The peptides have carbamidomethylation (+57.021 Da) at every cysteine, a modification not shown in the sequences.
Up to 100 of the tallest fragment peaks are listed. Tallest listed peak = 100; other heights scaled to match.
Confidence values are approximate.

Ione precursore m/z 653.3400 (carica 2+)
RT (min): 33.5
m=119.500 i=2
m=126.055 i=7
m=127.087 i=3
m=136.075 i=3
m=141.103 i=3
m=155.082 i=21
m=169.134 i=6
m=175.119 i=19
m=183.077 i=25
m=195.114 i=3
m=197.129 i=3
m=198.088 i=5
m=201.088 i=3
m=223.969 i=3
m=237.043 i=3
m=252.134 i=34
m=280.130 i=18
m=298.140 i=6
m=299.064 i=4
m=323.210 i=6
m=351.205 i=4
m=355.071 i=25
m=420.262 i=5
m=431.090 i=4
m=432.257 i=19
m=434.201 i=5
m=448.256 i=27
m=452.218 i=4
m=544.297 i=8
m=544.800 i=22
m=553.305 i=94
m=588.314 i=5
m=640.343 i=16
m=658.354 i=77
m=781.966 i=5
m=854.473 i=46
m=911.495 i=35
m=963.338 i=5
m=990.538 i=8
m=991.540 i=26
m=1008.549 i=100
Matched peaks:
- 127.087: int(PG-28)
- 155.082: int(PG)
- 169.134: int(PV-28)
- 175.119: y1
- 183.077: b2-18
- 195.114: int(PP)
- 197.129: int(PV)
- 201.088: b2
- 252.134: int(PPG)
- 280.130: b3-18
- 298.140: b3
- 351.205: int(PGPV)
- 432.257: y4
- 434.201: b5-18
- 448.256: int(PPGPV)
- 452.218: b5
- 544.297: y11-18(2+)
- 553.305: y11(2+)
- 640.343: y6-18
- 658.354: y6
- 854.473: y8
- 911.495: y9
- 990.538: y10-18
- 1008.549: y10
Interpretation: [+42.0106]-SAPPGPVPEGSIR
Confidence: fairly confident
Mods: acetylation on the N-terminus | Elemental formula: C57H92N16O19 | Calculated mass: 1304.6725 Da | Error: -5.4 ppm | Explained intensity: 81% | From protein: Glutathione S-transferase omega-1 (GSTO1, P78417) | Residues: 13-25 | Species: Homo sapiens | Precursor neutral mass: 1304.665 Da | Order taken from the database: S1-A2, P6-V7, P8-E9, G10-I12

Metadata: The sample material stems from Homo sapiens. Ion dissociation was performed by HCD.